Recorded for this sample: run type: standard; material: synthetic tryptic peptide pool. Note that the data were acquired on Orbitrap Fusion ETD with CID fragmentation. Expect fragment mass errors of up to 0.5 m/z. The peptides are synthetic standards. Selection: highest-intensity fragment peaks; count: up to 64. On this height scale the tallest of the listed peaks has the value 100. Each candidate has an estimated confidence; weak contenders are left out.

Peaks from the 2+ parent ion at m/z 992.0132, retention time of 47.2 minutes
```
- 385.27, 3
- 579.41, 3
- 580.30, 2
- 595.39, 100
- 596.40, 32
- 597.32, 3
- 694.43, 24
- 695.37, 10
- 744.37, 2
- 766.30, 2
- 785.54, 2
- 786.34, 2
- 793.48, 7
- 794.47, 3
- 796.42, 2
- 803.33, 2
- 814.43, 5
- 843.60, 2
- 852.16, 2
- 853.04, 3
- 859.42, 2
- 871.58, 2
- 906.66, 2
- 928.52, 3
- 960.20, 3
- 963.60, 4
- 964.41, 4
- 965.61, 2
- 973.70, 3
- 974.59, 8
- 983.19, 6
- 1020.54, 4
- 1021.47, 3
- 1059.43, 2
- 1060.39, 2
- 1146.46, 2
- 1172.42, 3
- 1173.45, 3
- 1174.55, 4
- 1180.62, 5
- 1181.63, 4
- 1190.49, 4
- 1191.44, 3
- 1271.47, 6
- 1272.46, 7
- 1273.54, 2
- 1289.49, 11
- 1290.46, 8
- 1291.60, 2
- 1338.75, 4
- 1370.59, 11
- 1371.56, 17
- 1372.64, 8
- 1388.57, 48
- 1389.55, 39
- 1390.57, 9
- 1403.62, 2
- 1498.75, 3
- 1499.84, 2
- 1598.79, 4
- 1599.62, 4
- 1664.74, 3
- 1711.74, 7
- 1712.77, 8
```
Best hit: EINGAC[+57.0215]SAC[+57.0215]GGLVVPLLPR (near certain, 99%)
Modifications: carbamidomethylation on C6 and carbamidomethylation on C9; Theoretical neutral mass: 1982.0078 Da; Precursor error: +2.1 ppm; Backbone bonds with an ion: 11 of 18; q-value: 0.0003; Neutral mass: 1982.012 Da; Order not shown by the fragments: E1-G4, S7-A8, C9-G10, P15-L16, P18-R19
Annotation: {"y3": 385.27, "y5": 595.39, "y5 13C": 596.40, "y6": 694.43, "y6 13C": 695.37, "y15²⁺": 785.54, "y7": 793.48, "y7 13C": 794.47, "b8": 803.33, "y8": 906.66, "y9": 963.60, "b11-H2O": 1059.43, "b11-NH3": 1060.39, "b12-H2O": 1172.42, "b12-NH3": 1173.45, "y11": 1180.62, "y11 13C": 1181.63, "b12": 1190.49, "b12 13C": 1191.44, "b13-H2O": 1271.47, "b13-NH3": 1272.46, "b13-NH3 13C": 1273.54, "b13": 1289.49, "b13 13C": 1290.46, "y13": 1338.75, "b14-H2O": 1370.59, "b14-NH3": 1371.56, "b14-NH3 13C": 1372.64, "b14": 1388.57, "b14 13C": 1389.55, "y14": 1498.75, "y14 13C": 1499.84, "b16": 1598.79, "b16 13C": 1599.62, "b17": 1711.74, "b17 13C": 1712.77}